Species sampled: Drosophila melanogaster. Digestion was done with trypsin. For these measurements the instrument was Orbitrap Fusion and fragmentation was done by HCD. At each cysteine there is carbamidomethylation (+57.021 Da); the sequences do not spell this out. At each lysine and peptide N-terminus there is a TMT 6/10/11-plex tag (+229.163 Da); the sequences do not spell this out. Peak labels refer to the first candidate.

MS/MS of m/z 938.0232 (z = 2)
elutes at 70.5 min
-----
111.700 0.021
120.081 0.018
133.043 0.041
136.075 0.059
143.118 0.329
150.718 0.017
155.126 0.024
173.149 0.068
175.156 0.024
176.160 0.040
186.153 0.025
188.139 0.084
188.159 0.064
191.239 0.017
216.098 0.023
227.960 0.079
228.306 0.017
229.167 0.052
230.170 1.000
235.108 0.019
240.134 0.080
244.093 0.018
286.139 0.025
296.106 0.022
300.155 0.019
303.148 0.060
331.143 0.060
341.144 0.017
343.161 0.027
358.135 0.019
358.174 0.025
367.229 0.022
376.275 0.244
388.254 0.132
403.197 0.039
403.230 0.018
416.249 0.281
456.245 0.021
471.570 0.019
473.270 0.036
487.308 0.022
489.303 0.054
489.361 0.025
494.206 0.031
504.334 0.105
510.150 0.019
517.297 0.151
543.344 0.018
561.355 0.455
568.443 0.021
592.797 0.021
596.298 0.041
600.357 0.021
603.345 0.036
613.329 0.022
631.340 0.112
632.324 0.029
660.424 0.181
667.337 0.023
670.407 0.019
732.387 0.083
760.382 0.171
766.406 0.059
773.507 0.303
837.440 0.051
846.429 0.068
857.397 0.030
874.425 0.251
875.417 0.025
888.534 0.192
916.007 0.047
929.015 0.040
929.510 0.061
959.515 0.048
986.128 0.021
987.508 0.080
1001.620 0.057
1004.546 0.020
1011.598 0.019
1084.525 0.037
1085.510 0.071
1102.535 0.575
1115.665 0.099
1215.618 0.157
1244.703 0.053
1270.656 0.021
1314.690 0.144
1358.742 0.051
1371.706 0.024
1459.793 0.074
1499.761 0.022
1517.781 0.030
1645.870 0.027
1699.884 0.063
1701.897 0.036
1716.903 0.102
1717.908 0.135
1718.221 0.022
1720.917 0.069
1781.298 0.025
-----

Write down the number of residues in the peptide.
Residues: 12.

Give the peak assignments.
y1 +K at 376.275, y2 +Q at 504.334, y3 +G at 561.355, y4 +V at 660.424, y5 +L at 773.507, y6 +D at 888.534, y7 +I at 1001.620, y8 +N at 1115.665, y9 +E at 1244.703, y10 +N at 1358.742, y11 +T at 1459.793, b1 +W at 416.249, b2 +T at 517.297, b3 +N at 631.340, b4 +E at 760.382, b5 +N at 874.425, b6 +I at 987.508, b7 +D at 1102.535, b8 +L at 1215.618, b9 +V at 1314.690, b10 +G at 1371.706, b11 +Q at 1499.761, y2-NH3 at 487.308, y3-H2O at 543.344, b3-H2O at 613.329, b5-NH3 at 857.397, b7-H2O at 1084.525, b7-NH3 at 1085.510, a1 at 388.254, a2 at 489.303, a3 at 603.345, a4 at 732.387, a5 at 846.429, a6 at 959.515, p-H2O++ at 929.015, p-NH3++ at 929.510, internal TN at 216.098, internal NE at 244.093, internal NID at 343.161, internal NEN at 358.135, internal NIDL at 456.245, intact tag at 230.170

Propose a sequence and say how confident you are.
WTNENIDLVGQK
Confidence in the match: secure, 99%
Close rivals: none

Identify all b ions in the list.
b1, b2, b3, b4, b5, b6, b7, b8, b9, b10 and b11.